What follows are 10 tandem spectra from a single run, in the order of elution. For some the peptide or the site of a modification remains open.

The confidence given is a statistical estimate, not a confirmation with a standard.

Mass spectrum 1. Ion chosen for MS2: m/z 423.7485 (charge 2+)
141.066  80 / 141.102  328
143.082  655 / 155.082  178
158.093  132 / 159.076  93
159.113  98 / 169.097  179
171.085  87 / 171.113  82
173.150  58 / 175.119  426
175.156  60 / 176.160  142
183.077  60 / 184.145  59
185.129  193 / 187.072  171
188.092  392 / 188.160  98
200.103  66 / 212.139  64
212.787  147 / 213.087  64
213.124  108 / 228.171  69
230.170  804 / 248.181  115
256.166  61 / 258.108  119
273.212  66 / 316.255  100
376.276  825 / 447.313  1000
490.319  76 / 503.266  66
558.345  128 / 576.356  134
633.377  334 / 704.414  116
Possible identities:
- AAAGEAK[+229.1629] (confidence 99%)
Mods: a TMT 6/10/11-plex tag on K7
Calculated mass: 845.4810 Da
Explained peaks:
143.082,b2
200.103,internal AAG
230.170,whole tag
258.108,internal AGE
376.276,y1
447.313,y2
558.345,y3-H2O
576.356,y3
633.377,y4
704.414,y5

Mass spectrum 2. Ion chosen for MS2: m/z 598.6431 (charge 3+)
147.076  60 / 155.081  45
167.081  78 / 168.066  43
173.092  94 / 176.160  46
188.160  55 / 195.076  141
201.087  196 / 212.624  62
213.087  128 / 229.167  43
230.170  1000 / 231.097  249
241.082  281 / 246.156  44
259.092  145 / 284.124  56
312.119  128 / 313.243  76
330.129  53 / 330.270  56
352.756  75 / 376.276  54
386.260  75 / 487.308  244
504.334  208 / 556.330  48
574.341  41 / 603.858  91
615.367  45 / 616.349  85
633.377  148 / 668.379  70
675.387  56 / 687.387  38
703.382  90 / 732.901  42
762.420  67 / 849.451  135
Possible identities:
- EEAEEK[+229.1629]SEEK[+229.1629]Q (confidence 99%)
Mods: a TMT 6/10/11-plex tag on K6 and a TMT 6/10/11-plex tag on K10
Calculated mass: 1792.9096 Da
Explained peaks:
147.076,y1
173.092,internal EA-CO
201.087,internal EA
230.170,whole tag
231.097,a2
241.082,b2-H2O
259.092,b2
312.119,b3-H2O
330.129,b3
487.308,y2-NH3
504.334,y2
556.330,internal EK[+229.1629]S-H2O
574.341,internal EK[+229.1629]S
603.858,y6^2+
615.367,y3-H2O
616.349,y3-NH3
633.377,y3
668.379,y7^2+
687.387,internal AEEK[+229.1629]
703.382,internal EEK[+229.1629]S
732.901,y8^2+
762.420,y4
849.451,y5

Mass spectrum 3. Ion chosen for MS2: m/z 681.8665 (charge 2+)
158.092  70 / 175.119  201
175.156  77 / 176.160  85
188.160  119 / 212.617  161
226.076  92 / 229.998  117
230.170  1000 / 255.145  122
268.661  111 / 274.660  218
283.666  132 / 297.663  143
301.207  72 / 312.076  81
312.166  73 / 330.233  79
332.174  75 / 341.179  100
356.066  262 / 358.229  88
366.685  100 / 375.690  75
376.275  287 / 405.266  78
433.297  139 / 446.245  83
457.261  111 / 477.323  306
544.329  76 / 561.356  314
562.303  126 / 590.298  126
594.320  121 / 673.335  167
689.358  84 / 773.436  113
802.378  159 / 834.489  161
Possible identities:
- [+229.1629]-SEGSPN[+0.9840]QGK[+229.1629] (confidence 99%)
Mods: a TMT 6/10/11-plex tag on the N-terminus, deamidation on N6 and a TMT 6/10/11-plex tag on K9
Calculated mass: 1361.7193 Da
Explained peaks:
230.170,whole tag
376.275,y1
433.297,y2
446.245,b2
544.329,y3-NH3
561.356,y3
562.303,a4
590.298,b4
773.436,y5
802.378,b6

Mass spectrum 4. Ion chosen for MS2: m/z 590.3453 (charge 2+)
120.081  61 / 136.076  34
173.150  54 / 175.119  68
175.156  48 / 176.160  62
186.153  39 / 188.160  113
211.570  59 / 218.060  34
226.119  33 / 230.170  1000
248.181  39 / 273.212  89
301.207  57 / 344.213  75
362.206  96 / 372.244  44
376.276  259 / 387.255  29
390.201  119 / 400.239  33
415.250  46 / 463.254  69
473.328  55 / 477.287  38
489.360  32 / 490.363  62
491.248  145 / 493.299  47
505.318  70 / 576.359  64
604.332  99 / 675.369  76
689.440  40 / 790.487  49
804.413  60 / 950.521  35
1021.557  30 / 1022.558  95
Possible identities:
- [+229.1629]-NAAGFNK[+229.1629] (confidence 35%)
- none of these (confidence 65%)
Explained peaks:
120.081,immonium F
230.170,whole tag
344.213,b1
376.276,y1
387.255,a2
415.250,b2
804.413,b6

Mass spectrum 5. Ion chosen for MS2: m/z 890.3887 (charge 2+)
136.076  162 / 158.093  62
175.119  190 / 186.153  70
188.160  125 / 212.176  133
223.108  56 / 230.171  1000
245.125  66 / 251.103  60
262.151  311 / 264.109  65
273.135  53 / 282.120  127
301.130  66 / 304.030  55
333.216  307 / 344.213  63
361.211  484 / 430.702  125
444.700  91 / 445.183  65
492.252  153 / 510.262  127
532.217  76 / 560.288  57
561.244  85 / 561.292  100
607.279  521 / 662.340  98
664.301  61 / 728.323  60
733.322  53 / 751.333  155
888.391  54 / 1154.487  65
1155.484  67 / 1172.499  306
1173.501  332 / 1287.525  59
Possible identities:
- [+229.1629]-MMN[+0.9840]GSHYSYSESR with an M+1 precursor (confidence 90%)
Mods: a TMT 6/10/11-plex tag on the N-terminus and deamidation on N3
Calculated mass: 1777.7603 Da
Explained peaks:
136.076,immonium Y
158.093,y1-NH3
175.119,y1
223.108,internal YS-CO
230.171,whole tag
245.125,y2-NH3
251.103,internal YS
262.151,y2
264.109,internal GSH-H2O
273.135,internal HY-CO
282.120,internal GSH
301.130,internal HY
333.216,a1
361.211,b1
444.700,b6^2+
445.183,internal GSHY
492.252,b2
607.279,b3
664.301,b4
728.323,y6
733.322,b5-H2O
751.333,b5
888.391,b6
1154.487,y10-H2O
1155.484,y10-H2O isotope
1172.499,y10
1173.501,y10 isotope
1287.525,y11

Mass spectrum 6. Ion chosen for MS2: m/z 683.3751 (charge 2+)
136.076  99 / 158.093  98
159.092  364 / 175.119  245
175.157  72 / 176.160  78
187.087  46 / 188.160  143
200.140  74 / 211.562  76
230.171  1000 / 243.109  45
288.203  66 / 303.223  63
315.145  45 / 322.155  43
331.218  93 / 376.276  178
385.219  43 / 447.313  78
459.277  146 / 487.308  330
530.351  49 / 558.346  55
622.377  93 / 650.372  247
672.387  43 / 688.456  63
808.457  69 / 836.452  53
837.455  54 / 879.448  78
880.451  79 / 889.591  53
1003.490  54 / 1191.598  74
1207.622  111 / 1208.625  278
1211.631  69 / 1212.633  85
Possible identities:
- K[+229.1629]EYWQNLR (confidence 70%)
- [+229.1629]-KEYWQNLR (confidence 5%)
- none of these (confidence 25%)
The fragments leave the site open.
Explained peaks (top candidate):
136.076,immonium Y
158.093,y1-NH3
159.092,immonium W
175.119,y1
230.171,whole tag
288.203,y2
385.219,y3-NH3
487.308,b2
622.377,a3
650.372,b3
808.457,a4
836.452,b4
837.455,b4 isotope
879.448,y6
880.451,y6 isotope

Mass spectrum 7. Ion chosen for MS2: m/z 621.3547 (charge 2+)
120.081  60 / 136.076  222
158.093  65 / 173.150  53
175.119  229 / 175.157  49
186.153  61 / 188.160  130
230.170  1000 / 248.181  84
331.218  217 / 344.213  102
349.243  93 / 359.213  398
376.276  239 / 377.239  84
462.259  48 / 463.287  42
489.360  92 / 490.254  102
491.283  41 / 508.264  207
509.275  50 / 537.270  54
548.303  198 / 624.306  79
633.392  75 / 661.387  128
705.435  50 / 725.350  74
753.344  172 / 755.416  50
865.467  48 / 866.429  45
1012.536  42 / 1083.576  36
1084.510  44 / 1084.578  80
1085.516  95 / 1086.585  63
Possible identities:
- HQASISELK[+229.1629] (confidence 75%)
- none of these (confidence 25%)
Explained peaks:
230.170,whole tag
344.213,y4-H2O^2+
376.276,y1
489.360,y2
537.270,b5
624.306,b6
705.435,y4
725.350,a7
753.344,b7
866.429,b8

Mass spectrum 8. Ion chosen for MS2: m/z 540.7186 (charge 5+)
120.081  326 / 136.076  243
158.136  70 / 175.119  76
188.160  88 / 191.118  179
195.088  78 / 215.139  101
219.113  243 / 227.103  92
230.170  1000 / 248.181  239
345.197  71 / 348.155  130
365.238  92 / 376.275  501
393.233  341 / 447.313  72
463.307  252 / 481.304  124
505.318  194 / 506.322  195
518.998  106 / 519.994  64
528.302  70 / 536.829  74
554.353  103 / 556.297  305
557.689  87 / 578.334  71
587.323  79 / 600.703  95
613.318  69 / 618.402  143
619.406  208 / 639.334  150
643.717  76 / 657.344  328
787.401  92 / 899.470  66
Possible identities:
- [+229.1629]-YYTLEEIQK[+229.1629]HK[+229.1629]DSK[+229.1629] with an M+1 precursor (confidence 99%)
Mods: a TMT 6/10/11-plex tag on the N-terminus, a TMT 6/10/11-plex tag on K9, a TMT 6/10/11-plex tag on K11 and a TMT 6/10/11-plex tag on K14
Calculated mass: 2697.5513 Da
Explained peaks:
136.076,immonium Y
215.139,internal TL
230.170,whole tag
365.238,a1
376.275,y1
393.233,b1
463.307,y2
519.994,y7^3+
528.302,a2
536.829,y5^2+
556.297,b2
557.689,y8^3+
578.334,y3
600.703,y9^3+
639.334,b3-H2O
643.717,y10^3+
657.344,b3
899.470,b5

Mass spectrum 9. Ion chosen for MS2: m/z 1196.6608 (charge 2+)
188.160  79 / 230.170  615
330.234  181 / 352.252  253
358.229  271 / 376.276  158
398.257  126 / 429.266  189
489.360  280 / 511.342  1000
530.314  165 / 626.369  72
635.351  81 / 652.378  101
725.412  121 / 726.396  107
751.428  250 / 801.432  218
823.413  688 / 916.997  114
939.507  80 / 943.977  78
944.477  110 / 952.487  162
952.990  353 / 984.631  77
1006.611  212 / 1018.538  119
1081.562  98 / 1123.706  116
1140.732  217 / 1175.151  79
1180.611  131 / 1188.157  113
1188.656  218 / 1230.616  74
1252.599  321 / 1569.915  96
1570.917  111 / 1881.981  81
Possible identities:
- [+229.1629]-QATVGDVNTDRPGLLDLK[+229.1629], carrying a sodium ion in place of a proton (+21.982 Da) at an undetermined site (confidence 40%)
- none of these (confidence 60%)
Explained peaks:
230.170,whole tag
330.234,a1
358.229,b1
376.276,y1
429.266,b2
489.360,y2
530.314,b3
823.413,b6
943.977,b16-NH3^2+
944.477,b16-NH3^2+ isotope
952.487,b16^2+
952.990,b16^2+ isotope
984.631,y7
1123.706,y8-NH3
1140.732,y8
1188.157,prec-NH3^2+
1188.656,prec-NH3^2+ isotope
1252.599,b10
1569.915,y12
1570.917,y12 isotope

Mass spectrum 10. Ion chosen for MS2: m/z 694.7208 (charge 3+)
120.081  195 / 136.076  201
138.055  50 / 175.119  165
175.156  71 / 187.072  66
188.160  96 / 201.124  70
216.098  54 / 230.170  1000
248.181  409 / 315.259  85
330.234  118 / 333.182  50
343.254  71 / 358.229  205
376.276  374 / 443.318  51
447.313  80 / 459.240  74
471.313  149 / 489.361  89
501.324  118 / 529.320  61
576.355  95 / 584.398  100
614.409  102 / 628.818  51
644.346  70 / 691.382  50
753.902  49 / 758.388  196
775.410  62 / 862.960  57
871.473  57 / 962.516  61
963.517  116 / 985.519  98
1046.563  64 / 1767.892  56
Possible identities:
- [+229.1629]-QLLLESQSQLDEAK[+229.1629], carrying a sodium ion in place of a proton (+21.982 Da) at an undetermined site (confidence 90%)
Explained peaks:
230.170,whole tag
330.234,a1
358.229,b1
376.276,y1
443.318,a2
447.313,y2
471.313,b2
576.355,y3
584.398,b3
691.382,y4
862.960,y13^2+
1046.563,b7-NH3

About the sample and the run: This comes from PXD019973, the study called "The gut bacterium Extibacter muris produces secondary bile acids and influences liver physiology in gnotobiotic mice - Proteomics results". Taxon: Mus musculus. Experimental condition: material: liver. Digestion protease: trypsin. The measurements were made on Q Exactive HF.